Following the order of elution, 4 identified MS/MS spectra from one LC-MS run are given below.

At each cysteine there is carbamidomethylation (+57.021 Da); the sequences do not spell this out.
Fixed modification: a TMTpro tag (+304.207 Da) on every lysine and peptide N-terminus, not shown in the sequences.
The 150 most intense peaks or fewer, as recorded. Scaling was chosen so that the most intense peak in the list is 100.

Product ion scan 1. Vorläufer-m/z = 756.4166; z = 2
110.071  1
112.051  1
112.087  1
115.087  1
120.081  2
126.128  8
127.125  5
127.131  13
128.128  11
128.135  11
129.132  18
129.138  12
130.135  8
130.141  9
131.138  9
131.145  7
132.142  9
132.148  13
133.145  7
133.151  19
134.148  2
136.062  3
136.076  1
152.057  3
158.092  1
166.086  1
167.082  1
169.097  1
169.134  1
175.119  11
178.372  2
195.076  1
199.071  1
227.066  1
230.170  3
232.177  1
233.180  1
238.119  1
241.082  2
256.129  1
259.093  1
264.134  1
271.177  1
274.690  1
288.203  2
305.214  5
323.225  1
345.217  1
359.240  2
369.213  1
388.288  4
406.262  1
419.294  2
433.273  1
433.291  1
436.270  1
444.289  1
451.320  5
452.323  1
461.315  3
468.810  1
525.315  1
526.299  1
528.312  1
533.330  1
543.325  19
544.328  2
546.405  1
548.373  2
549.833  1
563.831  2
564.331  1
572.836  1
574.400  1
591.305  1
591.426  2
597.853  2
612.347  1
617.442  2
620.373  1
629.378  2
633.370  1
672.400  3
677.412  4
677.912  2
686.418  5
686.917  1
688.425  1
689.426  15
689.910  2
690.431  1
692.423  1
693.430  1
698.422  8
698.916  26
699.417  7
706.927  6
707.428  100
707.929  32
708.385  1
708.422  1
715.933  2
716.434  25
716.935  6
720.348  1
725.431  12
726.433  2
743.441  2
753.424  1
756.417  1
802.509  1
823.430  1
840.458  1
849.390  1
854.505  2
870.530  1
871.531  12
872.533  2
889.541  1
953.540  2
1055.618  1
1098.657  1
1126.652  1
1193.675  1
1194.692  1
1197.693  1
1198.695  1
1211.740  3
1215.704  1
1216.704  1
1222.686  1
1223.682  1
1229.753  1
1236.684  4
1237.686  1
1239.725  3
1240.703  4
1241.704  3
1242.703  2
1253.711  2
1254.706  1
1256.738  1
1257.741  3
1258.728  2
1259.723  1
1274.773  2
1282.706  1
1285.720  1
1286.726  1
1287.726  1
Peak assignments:
y1 +R: 175.119
y2 +L: 288.203
y3 +A: 359.240
y5 +PS: 543.325
b1 +R: 461.315
b2 +I: 574.400
b3 +D: 689.426
b4 +I: 802.509
y1-NH3: 158.092
y2-NH3: 271.177
y5-H2O: 525.315
y5-NH3: 526.299
y6-H3PO4: 612.347
y7-H3PO4: 725.431
y8-H3PO4: 840.458
y9-H3PO4: 953.540
b3-NH3: 672.400
b5-H3PO4: 871.531
b5-H3PO4 2+: 436.270
b7-H3PO4: 1055.618
b7-H3PO4 2+: 528.312
b8-H3PO4: 1126.652
b8-H3PO4 2+: 563.831
b9-H3PO4 2+: 620.373
a2: 546.405
p-H3PO4 2+: 707.428
p 2+: 756.417
int PSA-H2O: 238.119
int PSA: 256.129
int PSAL: 369.213
imm R-NH3: 112.087
whole tag: 305.214
reporter ion: 126.128
reporter ion: 127.125
reporter ion: 127.131
reporter ion: 128.128
reporter ion: 128.135
reporter ion: 129.132
reporter ion: 129.138
reporter ion: 130.135
reporter ion: 130.141
reporter ion: 131.138
reporter ion: 131.145
reporter ion: 132.142
reporter ion: 132.148
reporter ion: 133.145
reporter ion: 133.151
reporter ion: 134.148
y5 isotope: 544.328
b8-H3PO4 2+ isotope: 564.331
b3 isotope: 690.431
p-H3PO4 2+ isotope: 707.929
y7-H3PO4 isotope: 726.433
b5-H3PO4 isotope: 872.533
Plausible peptides:
#1 RIDIS(ph)PSALR [99%]
Organism: Mus musculus
Observed mass: 1510.819 Da

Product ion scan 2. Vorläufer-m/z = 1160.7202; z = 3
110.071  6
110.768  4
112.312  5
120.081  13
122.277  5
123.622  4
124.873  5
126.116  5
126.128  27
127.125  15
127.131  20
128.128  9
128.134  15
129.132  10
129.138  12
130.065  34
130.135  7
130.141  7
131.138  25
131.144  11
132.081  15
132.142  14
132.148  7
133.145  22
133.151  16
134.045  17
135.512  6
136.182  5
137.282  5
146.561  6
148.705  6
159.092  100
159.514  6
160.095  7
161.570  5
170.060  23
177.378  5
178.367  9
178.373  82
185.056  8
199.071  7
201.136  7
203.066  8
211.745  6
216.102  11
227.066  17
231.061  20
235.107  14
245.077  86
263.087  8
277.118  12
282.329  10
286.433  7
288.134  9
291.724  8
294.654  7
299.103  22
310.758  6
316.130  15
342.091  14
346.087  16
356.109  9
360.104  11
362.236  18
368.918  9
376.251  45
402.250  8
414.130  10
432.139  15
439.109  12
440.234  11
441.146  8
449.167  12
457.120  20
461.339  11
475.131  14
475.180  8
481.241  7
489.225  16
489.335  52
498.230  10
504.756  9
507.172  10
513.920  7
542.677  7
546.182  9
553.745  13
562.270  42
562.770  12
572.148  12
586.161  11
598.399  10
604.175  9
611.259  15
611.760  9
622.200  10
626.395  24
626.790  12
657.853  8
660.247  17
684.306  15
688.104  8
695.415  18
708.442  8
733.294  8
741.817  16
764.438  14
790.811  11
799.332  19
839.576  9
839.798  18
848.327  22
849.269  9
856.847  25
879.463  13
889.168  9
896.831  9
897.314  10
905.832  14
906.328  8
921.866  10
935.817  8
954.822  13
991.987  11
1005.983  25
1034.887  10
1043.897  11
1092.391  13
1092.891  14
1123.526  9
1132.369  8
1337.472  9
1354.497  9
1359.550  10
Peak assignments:
y2 +ED: 263.087
y3 +W: 449.167
b1 +A: 376.251
b2 +I: 489.335
b3 +H: 626.395
b8 2+: 660.247
b11 2+ +EDD: 839.798
b12 2+ +D: 897.314
b13 2+ +D: 954.822
y2-H2O: 245.077
b4-H3PO4: 695.415
b6-H3PO4 2+: 489.225
b7-H3PO4 2+: 553.745
b8-H3PO4 2+: 611.259
b10-H3PO4 2+: 733.294
b11-H3PO4 2+: 790.811
b12-H3PO4 2+: 848.327
b13-H3PO4 2+: 905.832
b16-H3PO4 2+: 1092.391
b16-H2O 2+: 1132.369
a2: 461.339
a3: 598.399
int DED-H2O: 342.091
int DDD: 346.087
int DED: 360.104
int DEDD: 475.131
int DFED: 507.172
int DDEW: 546.182
imm H: 110.071
imm F: 120.081
imm W: 159.092
reporter ion: 126.116
reporter ion: 126.128
reporter ion: 127.125
reporter ion: 127.131
reporter ion: 128.128
reporter ion: 128.134
reporter ion: 129.132
reporter ion: 129.138
reporter ion: 130.135
reporter ion: 130.141
reporter ion: 131.138
reporter ion: 131.144
reporter ion: 132.142
reporter ion: 132.148
reporter ion: 133.145
reporter ion: 133.151
imm W isotope: 160.095
b8-H3PO4 2+ isotope: 611.760
b13-H3PO4 2+ isotope: 906.328
b16-H3PO4 2+ isotope: 1092.891
Plausible peptides:
#1 AIHS(ph)S(ph)DEDEDDDDEEDFEDDDEWED [99%]
Organism: Mus musculus
Observed mass: 3479.139 Da

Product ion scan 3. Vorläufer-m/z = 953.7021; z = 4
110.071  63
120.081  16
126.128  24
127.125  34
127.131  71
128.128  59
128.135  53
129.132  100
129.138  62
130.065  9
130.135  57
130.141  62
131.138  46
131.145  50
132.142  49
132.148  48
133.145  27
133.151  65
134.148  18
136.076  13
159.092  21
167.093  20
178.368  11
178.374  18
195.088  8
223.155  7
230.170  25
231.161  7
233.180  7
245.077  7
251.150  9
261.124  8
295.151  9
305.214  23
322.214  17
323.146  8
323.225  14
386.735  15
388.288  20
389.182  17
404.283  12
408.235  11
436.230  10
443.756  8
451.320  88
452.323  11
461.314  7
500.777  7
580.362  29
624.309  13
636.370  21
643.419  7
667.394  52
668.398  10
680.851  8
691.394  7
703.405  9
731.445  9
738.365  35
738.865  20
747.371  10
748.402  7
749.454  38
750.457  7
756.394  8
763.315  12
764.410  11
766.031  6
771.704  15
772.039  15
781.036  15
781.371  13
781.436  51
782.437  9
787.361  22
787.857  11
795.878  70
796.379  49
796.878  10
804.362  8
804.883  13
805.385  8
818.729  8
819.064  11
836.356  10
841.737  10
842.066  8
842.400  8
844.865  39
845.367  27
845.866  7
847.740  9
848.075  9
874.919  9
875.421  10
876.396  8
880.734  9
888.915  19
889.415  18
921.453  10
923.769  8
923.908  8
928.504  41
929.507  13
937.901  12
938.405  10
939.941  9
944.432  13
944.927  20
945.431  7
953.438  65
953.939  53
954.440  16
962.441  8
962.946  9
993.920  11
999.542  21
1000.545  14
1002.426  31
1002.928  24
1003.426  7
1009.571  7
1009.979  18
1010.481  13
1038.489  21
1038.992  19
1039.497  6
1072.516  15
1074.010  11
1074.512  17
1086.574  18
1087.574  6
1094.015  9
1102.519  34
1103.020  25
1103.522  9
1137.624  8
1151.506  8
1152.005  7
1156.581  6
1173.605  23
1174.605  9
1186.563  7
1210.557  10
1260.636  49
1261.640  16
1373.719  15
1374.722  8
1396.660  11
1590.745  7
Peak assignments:
y1 +K: 451.320
y2 +E: 580.362
y3 +S: 667.394
y4 +N: 781.436
y5 +F: 928.504
y6 +A: 999.542
y7 +S: 1086.574
y8 +S: 1173.605
y9 +S: 1260.636
y10 +L: 1373.719
b1 +R: 461.314
b1 2+: 231.161
b11 2+: 844.865
b12 2+ +W: 937.901
b13 2+ +E: 1002.426
b17 2+: 1151.506
y4-NH3: 764.410
y8-NH3: 1156.581
b3-H3PO4: 643.419
b3-H3PO4 2+: 322.214
b4-H3PO4 2+: 386.735
b5-H3PO4 2+: 443.756
b6-H3PO4 2+: 500.777
b8-H3PO4 2+: 624.309
b9-H3PO4 2+: 680.851
b10-H3PO4 2+: 738.365
b11-H3PO4: 1590.745
b11-H3PO4 2+: 795.878
b11-NH3 2+: 836.356
b12-H3PO4 2+: 888.915
b13-NH3 2+: 993.920
b14-H3PO4 2+: 1009.979
b15-H3PO4 2+: 1038.489
b16-H3PO4 2+: 1074.010
b17-H3PO4 2+: 1102.519
int GH-CO: 167.093
int GH: 195.088
int HL-CO: 223.155
int HL: 251.150
int GAGH: 323.146
imm H: 110.071
imm F: 120.081
imm W: 159.092
whole tag: 305.214
reporter ion: 126.128
reporter ion: 127.125
reporter ion: 127.131
reporter ion: 128.128
reporter ion: 128.135
reporter ion: 129.132
reporter ion: 129.138
reporter ion: 130.135
reporter ion: 130.141
reporter ion: 131.138
reporter ion: 131.145
reporter ion: 132.142
reporter ion: 132.148
reporter ion: 133.145
reporter ion: 133.151
reporter ion: 134.148
y1 isotope: 452.323
y3 isotope: 668.398
b10-H3PO4 2+ isotope: 738.865
y4 isotope: 782.437
b11-H3PO4 2+ isotope: 796.379
b11-H3PO4 2+ 2nd isotope: 796.878
b11 2+ isotope: 845.367
b11 2+ 2nd isotope: 845.866
b12-H3PO4 2+ isotope: 889.415
y5 isotope: 929.507
b12 2+ isotope: 938.405
y6 isotope: 1000.545
b13 2+ isotope: 1002.928
b13 2+ 2nd isotope: 1003.426
b14-H3PO4 2+ isotope: 1010.481
b15-H3PO4 2+ isotope: 1038.992
b15-H3PO4 2+ 2nd isotope: 1039.497
b16-H3PO4 2+ isotope: 1074.512
y7 isotope: 1087.574
b17-H3PO4 2+ isotope: 1103.020
b17-H3PO4 2+ 2nd isotope: 1103.522
b17 2+ isotope: 1152.005
y8 isotope: 1174.605
y9 isotope: 1261.640
y10 isotope: 1374.722
Plausible peptides:
#1 RLS(ph)ENNCSLDDWEIGAGHLSSSAFNSEK [99%]
Organism: Mus musculus
Observed mass: 3810.779 Da

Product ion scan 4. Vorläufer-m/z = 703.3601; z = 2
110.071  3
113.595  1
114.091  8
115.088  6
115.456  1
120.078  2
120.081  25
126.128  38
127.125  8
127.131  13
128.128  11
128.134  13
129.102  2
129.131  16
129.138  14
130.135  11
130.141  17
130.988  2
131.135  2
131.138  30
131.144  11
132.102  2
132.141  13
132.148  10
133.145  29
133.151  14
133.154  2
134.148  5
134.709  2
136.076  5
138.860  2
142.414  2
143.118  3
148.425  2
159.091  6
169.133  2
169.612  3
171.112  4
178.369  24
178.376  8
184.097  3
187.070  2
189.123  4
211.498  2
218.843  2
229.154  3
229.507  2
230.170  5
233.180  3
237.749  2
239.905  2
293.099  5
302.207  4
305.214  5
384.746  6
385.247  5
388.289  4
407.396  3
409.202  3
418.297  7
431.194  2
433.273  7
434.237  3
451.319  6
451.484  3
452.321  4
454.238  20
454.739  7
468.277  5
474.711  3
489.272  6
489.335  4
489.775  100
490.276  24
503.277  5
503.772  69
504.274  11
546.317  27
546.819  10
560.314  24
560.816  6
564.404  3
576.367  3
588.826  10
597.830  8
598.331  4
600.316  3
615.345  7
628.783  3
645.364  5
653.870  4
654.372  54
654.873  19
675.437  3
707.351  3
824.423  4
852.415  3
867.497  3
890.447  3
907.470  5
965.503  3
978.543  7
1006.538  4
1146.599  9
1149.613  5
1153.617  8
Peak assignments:
y4: 560.314
b1 +Y: 468.277
b2 +F: 615.345
y1-H2O: 114.091
imm F: 120.081
imm Y: 136.076
imm W: 159.091
whole tag: 305.214
reporter ion: 126.128
reporter ion: 127.125
reporter ion: 127.131
reporter ion: 128.128
reporter ion: 128.134
reporter ion: 129.131
reporter ion: 129.138
reporter ion: 130.135
reporter ion: 130.141
reporter ion: 131.135
reporter ion: 131.138
reporter ion: 131.144
reporter ion: 132.141
reporter ion: 132.148
reporter ion: 133.145
reporter ion: 133.151
reporter ion: 133.154
reporter ion: 134.148
Plausible peptides:
#1 YFCALWEL [90%]
Observed mass: 1404.706 Da

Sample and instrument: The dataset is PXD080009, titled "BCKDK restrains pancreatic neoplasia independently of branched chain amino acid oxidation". Species sampled: Mus musculus. Mouse pancreas tissue from a KRAS G12D PanIN model was analysed to study the role of BCKDK and BCKDH complex loss in pancreatic neoplasia. Phosphopeptides were enriched and quantified with TMT 16-plex labelling. Experimental condition: material: pancreas tissue; extract: phosphopeptide enrichment (Fe-NTA). The digest was prepared with trypsin. Acquisition details: instrument Orbitrap Fusion Lumos, fragmentation HCD.